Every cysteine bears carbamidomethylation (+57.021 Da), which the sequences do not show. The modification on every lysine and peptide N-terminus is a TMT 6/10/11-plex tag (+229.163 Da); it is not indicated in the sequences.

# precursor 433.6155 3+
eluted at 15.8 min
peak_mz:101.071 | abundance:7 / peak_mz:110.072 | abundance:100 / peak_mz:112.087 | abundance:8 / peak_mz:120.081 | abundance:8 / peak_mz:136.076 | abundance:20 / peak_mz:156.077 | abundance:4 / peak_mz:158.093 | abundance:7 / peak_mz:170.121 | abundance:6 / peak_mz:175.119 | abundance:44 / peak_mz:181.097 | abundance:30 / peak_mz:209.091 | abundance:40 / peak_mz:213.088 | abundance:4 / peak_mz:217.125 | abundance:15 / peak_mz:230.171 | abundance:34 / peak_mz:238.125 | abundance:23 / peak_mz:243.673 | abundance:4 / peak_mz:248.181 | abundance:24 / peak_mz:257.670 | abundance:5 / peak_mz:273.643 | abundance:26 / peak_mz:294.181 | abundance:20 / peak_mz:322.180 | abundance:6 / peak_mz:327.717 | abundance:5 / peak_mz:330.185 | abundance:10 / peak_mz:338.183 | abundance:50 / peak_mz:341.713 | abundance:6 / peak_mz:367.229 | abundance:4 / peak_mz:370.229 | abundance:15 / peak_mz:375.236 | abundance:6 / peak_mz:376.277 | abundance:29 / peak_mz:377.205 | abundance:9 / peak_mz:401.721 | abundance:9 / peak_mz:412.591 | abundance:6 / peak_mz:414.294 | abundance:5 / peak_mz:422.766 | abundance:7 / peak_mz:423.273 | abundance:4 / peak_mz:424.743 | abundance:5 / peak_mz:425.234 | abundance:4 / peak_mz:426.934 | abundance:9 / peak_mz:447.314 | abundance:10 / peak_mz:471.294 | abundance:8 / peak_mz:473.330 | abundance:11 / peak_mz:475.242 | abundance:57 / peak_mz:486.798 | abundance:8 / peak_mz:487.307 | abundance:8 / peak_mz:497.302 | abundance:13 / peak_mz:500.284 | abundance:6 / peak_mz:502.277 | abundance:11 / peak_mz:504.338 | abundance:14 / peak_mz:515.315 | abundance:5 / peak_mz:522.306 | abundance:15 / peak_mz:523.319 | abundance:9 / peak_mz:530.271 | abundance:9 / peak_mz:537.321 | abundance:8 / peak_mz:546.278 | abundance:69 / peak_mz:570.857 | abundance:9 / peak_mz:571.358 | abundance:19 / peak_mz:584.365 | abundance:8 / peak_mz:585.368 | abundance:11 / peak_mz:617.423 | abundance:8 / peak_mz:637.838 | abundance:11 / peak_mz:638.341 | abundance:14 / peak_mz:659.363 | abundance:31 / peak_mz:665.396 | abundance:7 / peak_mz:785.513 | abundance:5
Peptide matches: {"RQPAIQK": 0.90}
Modifications: only the fixed ones
Formula: C52[13C]8H105N15[15N]2O14
Intensity explained: 14%
Measured neutral mass: 1297.825 Da
Order not fixed by the main ion series: R1-Q2, P3-A4
Peaks accounted for:
- 101.071: immonium Q
- 112.087: immonium R-17
- 230.171: tag ion
- 257.670: b2(2+)
- 341.713: b4(2+)
- 376.277: y1
- 487.307: y2-17
- 497.302: b2-17
- 504.338: y2
- 617.423: y3
- 665.396: b4-17
- 785.513: y5

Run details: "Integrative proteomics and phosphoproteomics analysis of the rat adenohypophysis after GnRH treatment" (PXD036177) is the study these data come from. Sampled organism(s): Rattus norvegicus. Conditions of this sample: material: adenohypophysis; multiplexed conditions: negative control and GnRH (gonadorelin) treated. Proteins were digested with trypsin. Setup: Q Exactive HF, HCD.